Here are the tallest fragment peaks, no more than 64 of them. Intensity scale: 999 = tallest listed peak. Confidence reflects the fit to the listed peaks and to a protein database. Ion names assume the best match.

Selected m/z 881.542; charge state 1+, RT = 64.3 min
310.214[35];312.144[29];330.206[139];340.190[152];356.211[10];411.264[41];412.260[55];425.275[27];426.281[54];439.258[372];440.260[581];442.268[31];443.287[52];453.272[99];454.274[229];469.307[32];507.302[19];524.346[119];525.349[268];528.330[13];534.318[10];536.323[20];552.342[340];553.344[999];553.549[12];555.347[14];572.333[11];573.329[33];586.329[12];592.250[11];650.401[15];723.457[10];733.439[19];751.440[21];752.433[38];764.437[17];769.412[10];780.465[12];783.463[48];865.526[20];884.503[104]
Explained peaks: 310.21 b3; 330.21 y3; 340.19 int PIE; 411.26 a4; 425.28 y4-H2O; 439.26 b4; 443.29 y4; 453.27 int PIEI; 524.35 a5; 552.34 b5; 572.33 y5
Best match: VPIEIPTI (prob. 0.90)
PTMs: none; Explained intensity: 34%; Bond coverage: 3 of 7; Taxon: Homo sapiens; Precursor neutral mass: 880.535 Da; Order not fixed by the main ion series: V1-I3, P6-I8

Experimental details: The origin of the sample is Homo sapiens. Islets lysed by bead beating in IGEPAL buffer; HLA-I complexes immunoprecipitated with W6/32 beads, peptides acid-eluted, 5 kDa filtered, C18 cleaned; nanoElute Aurora C18 60 min gradient on timsTOF SCP, DDA-PASEF. Experimental condition: material: pancreatic islets; clinical group: non-diabetic donor; treatment: none (untreated); extract: HLA class I-bound peptides (W6/32 immunoprecipitation). Prep note: protease digestion skipped. Instrument | timsTOF SCP.